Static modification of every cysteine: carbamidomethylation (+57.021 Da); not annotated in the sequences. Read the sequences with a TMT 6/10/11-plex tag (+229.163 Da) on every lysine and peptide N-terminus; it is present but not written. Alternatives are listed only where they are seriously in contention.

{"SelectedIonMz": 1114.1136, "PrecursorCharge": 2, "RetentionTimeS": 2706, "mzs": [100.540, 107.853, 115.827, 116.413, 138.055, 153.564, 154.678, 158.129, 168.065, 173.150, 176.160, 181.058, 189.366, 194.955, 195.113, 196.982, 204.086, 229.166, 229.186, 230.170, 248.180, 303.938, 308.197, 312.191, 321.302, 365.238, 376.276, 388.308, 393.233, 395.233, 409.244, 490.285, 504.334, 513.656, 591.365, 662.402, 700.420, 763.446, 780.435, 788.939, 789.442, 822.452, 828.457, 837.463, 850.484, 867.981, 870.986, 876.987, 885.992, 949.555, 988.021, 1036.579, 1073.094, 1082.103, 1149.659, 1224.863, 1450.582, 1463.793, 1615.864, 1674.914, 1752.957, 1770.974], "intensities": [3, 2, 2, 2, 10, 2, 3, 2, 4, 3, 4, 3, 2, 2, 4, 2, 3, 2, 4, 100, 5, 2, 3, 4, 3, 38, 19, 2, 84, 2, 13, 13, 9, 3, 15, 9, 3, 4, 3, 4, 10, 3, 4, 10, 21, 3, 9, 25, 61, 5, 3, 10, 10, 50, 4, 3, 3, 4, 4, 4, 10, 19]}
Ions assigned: 376.28 y1 | 504.33 y2 | 591.37 y3 | 662.40 y4 | 763.45 y5 | 850.48 y6 | 949.56 y7 | 1036.58 y8 | 1149.66 y9 | 393.23 b1 | 490.29 b2 | 700.42 b4 | 1463.79 y13-CH4SO | 1770.97 y16-CH4SO | 365.24 a1 | 1082.10 p-CH4SO^2 | 308.20 int(PPL) | 230.17 whole tag
First choice: YPPLM[Oxidation]SGSLSVSTASQK
ID confidence: 0.90
Could also be: none found
Elemental formula: C92[13C]8H165N21[15N]2O31S; Monoisotopic mass: 2226.1972 Da; Precursor error: +6.9 ppm; Intensity explained: 61%; From protein: Ependymin (LOC100699761, I3KPN7); Observed mass: 2226.213 Da; Residues whose order the peaks leave open: P3-L4, M5-S8

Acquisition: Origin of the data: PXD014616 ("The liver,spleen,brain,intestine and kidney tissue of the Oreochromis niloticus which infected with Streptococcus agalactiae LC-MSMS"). Organism: Oreochromis niloticus niloticus. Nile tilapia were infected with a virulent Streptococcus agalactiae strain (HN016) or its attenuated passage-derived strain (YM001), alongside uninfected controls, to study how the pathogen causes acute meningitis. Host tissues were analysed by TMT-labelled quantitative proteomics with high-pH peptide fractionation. The sample: fraction: 10. Proteins were proteolysed with trypsin. MS2 spectra: HCD, acquired on Q Exactive.